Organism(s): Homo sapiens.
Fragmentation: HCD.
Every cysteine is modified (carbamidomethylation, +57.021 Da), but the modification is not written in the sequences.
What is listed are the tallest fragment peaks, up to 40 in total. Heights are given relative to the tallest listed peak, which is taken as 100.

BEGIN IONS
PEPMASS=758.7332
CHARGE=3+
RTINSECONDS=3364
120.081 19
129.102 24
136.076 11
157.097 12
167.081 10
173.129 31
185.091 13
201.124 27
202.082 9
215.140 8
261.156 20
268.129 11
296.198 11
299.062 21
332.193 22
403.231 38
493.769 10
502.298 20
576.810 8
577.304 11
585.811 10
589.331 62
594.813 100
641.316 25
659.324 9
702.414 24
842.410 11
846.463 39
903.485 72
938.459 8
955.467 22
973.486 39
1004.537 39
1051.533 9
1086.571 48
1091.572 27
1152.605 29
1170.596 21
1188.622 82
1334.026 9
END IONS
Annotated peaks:
129.102 → y1-H2O
157.097 → int(PS-CO)
167.081 → int(PS-H2O)
173.129 → a2
185.091 → int(PS)
201.124 → b2
202.082 → int(SN)
215.140 → int(LT)
261.156 → y3
296.198 → b3-H2O
332.193 → y4
403.231 → y5
493.769 → y12-H2O^2
502.298 → y6
585.811 → y14-H2O^2
589.331 → y7
594.813 → y14^2
641.316 → b6-H2O
659.324 → b6
702.414 → y8
846.463 → y10
903.485 → y11
955.467 → b9-H2O
973.486 → b9
1004.537 → y12
1086.571 → b10
1091.572 → y13
1188.622 → y14
ID: LSLTDELSNLPSTGGSLSVAAGGK
Assignment confidence: near certain
Mods: none | Calculated monoisotopic mass: 2273.1751 Da | Neutral mass: 2273.178 Da | Order not fixed by the main ion series: L1-S2, L3-E6, L7-N9, G15-S16, G22-K24